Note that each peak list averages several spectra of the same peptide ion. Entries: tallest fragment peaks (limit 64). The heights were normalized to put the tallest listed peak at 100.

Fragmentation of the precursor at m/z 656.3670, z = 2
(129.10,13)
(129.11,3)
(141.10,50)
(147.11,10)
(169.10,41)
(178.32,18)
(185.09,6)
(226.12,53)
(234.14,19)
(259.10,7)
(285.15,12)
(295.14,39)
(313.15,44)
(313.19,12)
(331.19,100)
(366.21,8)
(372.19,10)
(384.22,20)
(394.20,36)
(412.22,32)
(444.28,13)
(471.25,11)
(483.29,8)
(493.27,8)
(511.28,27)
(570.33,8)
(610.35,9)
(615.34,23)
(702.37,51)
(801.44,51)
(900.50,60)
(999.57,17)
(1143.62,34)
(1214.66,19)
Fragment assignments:
mz,ion
129.10,y1-H2O
141.10,a2
147.11,y1
169.10,b2
185.09,int(PS)
226.12,b3
234.14,y2
259.10,int(SGN)
285.15,a4
295.14,b4-H2O
313.15,b4
313.19,y3-H2O
331.19,y3
372.19,int(SGNL)
384.22,a5
394.20,b5-H2O
412.22,b5
444.28,y4
483.29,a6
493.27,b6-H2O
511.28,b6
610.35,b7
615.34,y6
702.37,y7
801.44,y8
900.50,y9
999.57,y10
1143.62,y12
1214.66,y13
Peptide call: PAGSVVVSGNLPSK
Conf.: 99%
Molecular formula: C57H98N16O19
Calculated monoisotopic mass: 1310.7194 Da
Explained intensity: 94%
Bonds covered: 12 of 13
Protein match: 2,3,4,5-tetrahydropyridine-2,6-dicarboxylate N-succinyltransferase (dapD, P0A9D8)
Location: 228-241
Organism: Escherichia coli

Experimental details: In terms of species, the sample is from Escherichia coli. Precursors were fragmented using HCD.